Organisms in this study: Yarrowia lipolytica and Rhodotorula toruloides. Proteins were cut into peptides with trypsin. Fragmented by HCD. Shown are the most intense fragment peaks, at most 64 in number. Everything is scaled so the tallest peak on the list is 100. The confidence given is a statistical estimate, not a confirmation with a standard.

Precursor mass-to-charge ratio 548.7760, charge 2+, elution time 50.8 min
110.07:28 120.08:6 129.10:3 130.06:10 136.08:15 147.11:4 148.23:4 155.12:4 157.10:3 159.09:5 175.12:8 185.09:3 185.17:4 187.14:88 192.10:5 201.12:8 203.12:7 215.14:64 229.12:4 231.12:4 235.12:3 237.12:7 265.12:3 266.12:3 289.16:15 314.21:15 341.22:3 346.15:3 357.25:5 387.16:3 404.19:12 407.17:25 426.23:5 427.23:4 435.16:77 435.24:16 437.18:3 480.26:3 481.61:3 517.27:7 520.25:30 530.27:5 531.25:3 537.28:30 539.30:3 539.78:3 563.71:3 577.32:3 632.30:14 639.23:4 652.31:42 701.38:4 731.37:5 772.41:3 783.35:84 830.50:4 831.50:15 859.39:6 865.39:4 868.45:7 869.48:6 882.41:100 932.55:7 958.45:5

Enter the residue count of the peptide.
Residue count: 10.

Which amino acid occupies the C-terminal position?
Arginine, written R.

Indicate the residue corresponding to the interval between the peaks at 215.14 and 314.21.
The distance between the peaks is 99.07, which fits the residue mass of valine (V), 99.07.

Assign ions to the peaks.
y1+ +R = 175.12; y4+ +SFA = 480.26; y5+ +G = 537.28; y6+ +D = 652.31; y7+ +M = 783.35; y8+ +V = 882.41; b2+ +TL = 215.14; b3+ +V = 314.21; y5-NH3+ = 520.25; y8-NH3+ = 865.39; a2+ = 187.14; p-H2O++ = 539.78; int. VM-CO = 203.12; int. VM = 231.12; int. VMD = 346.15; F immonium = 120.08

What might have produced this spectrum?
1. TLVMDGSFAR | 99%

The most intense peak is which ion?
m/z 882.41: y8+, the last 8 residues (VMDGSFAR), charge 1+.

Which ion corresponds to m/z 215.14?
It is b2+ at m/z 215.14: the first 2 residues (TL), charge 1+.

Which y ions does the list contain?
y1, y4, y5, y6, y7 and y8.

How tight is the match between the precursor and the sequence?
Theoretical m/z 548.7764; mass error -0.8 ppm.